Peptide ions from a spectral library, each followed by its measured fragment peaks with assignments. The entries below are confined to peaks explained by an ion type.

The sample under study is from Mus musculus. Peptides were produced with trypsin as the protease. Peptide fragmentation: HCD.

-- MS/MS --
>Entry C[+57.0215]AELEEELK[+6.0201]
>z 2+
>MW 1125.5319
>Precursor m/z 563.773
m/z	rel_int	annotation
133.043	38	a1
135.122	35	y1-H2O
153.133	28	y1
204.080	100	a2
232.075	46	b2
266.217	29	y2
361.117	36	b3
524.299	21	y4
653.346	22	y5
766.428	28	y6
895.470	34	y7
ID confidence: confident

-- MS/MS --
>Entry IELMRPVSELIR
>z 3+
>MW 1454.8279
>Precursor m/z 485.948
m/z	rel_int	annotation
102.055	7	immonium E
104.053	3	immonium M
169.133	5	internal PV-CO
175.119	26	y1
197.128	7	internal PV
199.180	9	internal LI-CO
215.139	44	a2
227.175	7	internal LI
243.133	39	b2
271.176	4	y2-NH3
401.233	6	internal LMR
401.286	8	y3
550.815	17	y9²⁺
607.357	100	y10²⁺
617.360	6	y5
662.872	11	y11-H2O²⁺
671.878	76	y11²⁺
813.487	22	y7
926.512	4	b8
ID confidence: confident

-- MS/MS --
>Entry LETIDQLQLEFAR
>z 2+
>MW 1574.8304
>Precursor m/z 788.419
m/z	rel_int	annotation
175.119	14	y1
215.139	61	a2
243.133	100	b2
244.092	10	internal DQ
246.155	8	y2
326.170	38	b3-H2O
330.165	8	internal TID
344.181	36	b3
357.176	9	internal IDQ
393.224	21	y3
522.266	20	y4
635.350	31	y5
746.382	8	y6-NH3
763.408	39	y6
876.493	32	y7
987.532	9	y8-NH3
1004.548	32	y8
1102.552	8	y9-NH3
1119.575	72	y9
1232.657	16	y10
1333.708	23	y11
ID confidence: confident

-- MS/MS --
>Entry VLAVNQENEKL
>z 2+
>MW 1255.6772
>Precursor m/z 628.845
m/z	rel_int	annotation
102.055	5	immonium E
143.118	18	internal AV-CO
157.133	4	internal LA-CO
171.113	7	internal AV
185.128	8	internal LA
185.165	100	a2
213.160	77	b2
226.082	5	internal EN-H2O
243.108	10	internal NQ
244.093	6	internal EN
260.197	12	y2
284.197	43	b3
372.151	5	internal NQE
503.286	14	y4
632.324	7	y5
743.356	5	y6-NH3
760.387	5	y6
857.400	6	y7-NH3
874.426	28	y7
973.493	16	y8
1027.508	4	y9-NH3
1044.531	35	y9
1157.617	4	y10
ID confidence: confident